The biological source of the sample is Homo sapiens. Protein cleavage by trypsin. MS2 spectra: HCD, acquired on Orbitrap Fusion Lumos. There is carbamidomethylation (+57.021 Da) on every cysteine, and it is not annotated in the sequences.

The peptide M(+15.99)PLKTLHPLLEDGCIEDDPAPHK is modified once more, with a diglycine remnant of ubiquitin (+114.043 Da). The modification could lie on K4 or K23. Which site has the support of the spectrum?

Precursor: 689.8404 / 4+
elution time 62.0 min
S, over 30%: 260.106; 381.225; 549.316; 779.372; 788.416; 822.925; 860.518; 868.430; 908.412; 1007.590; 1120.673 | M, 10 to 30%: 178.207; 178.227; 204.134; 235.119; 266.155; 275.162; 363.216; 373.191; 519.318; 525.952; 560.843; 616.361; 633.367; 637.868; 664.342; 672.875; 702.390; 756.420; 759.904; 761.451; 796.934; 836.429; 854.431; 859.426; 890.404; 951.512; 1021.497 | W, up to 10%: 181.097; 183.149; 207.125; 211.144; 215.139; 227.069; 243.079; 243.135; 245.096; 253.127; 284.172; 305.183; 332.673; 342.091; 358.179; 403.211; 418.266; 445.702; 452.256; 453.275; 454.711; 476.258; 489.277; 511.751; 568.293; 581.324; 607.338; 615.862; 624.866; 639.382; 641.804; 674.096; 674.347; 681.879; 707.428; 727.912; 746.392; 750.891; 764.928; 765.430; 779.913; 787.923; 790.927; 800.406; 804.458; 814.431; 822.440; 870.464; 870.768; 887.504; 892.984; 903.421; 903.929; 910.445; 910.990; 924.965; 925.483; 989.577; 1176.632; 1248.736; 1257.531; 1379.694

M(+15.99)PLK(+114.04)TLHPLLEDGCIEDDPAPHK, with K4 as the site. With the modification on K4 there is a fit to y(5) at 549.316, b(14)^2+ at 868.430 and y(8) at 908.412; with it on K23 there is not.

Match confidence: confident, 99%
Peak assignments: b(2)-64 = 181.097, b(2) = 245.096, y(5)^2+ = 275.162, y(2) = 284.172, y(6)^2+ = 332.673, b(3) = 358.179, y(3)-18 = 363.216, y(3) = 381.225, int. PAPH = 403.211, y(8)-18^2+ = 445.702, int. PLLE = 453.275, y(8)^2+ = 454.711, b(7)^2+ = 476.258, y(5) = 549.316, b(9)^2+ = 581.324, b(10)^2+ = 637.868, y(6) = 664.342, b(11)^2+ = 702.390, b(12)-18^2+ = 750.891, b(12)^2+ = 759.904, y(7) = 779.372, b(13)^2+ = 788.416, b(14)-18^2+ = 859.426, b(14)^2+ = 868.430, y(8)-18 = 890.404, y(16)^2+ = 903.421, y(16)^2+ 13C = 903.929, y(8) = 908.412, b(15)^2+ = 924.965, b(7) = 951.512, y(9) = 1021.497